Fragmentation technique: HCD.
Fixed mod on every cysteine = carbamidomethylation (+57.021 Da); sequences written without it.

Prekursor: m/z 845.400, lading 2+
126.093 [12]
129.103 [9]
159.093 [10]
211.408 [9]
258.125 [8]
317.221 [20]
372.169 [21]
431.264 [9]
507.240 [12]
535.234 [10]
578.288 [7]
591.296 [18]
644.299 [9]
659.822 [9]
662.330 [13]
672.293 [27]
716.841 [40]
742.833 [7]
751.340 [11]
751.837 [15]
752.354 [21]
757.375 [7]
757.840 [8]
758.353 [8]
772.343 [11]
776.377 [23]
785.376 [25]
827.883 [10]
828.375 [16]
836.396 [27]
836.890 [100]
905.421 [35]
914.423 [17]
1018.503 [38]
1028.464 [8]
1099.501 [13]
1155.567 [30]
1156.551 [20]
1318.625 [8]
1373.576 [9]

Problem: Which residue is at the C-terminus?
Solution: Leucine or isoleucine, written L/I.

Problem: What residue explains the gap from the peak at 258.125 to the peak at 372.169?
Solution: The gap amounts to 114.044; the matching residue is asparagine (N) at residue mass 114.043.

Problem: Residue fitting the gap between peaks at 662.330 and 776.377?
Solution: A residue mass of 114.043, that of asparagine (N), matches the observed gap of 114.047.

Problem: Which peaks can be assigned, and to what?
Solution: 591.296 (y5); 662.330 (y6 +A); 776.377 (y7 +N); 905.421 (y8 +E); 1018.503 (y9 +L); 1155.567 (y10 +H); 578.288 (y10++); 1318.625 (y11 +Y); 659.822 (y11++); 716.841 (y12++ +N); 752.354 (y13++ +A); 258.125 (b2 +WA); 372.169 (b3 +N); 535.234 (b4 +Y); 672.293 (b5 +H); 785.376 (b6 +L); 914.423 (b7 +E); 1028.464 (b8 +N); 1099.501 (b9 +A); 507.240 (a4); 644.299 (a5); 836.396 (p-H2O++); 836.890 (p-NH3++); 159.093 (W immonium)

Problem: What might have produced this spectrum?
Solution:
1. WANYHLENAGCNKI [99%]

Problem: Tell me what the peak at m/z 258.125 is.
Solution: The identity of the m/z 258.125 peak is b2: the first 2 residues (WA), charge 1+.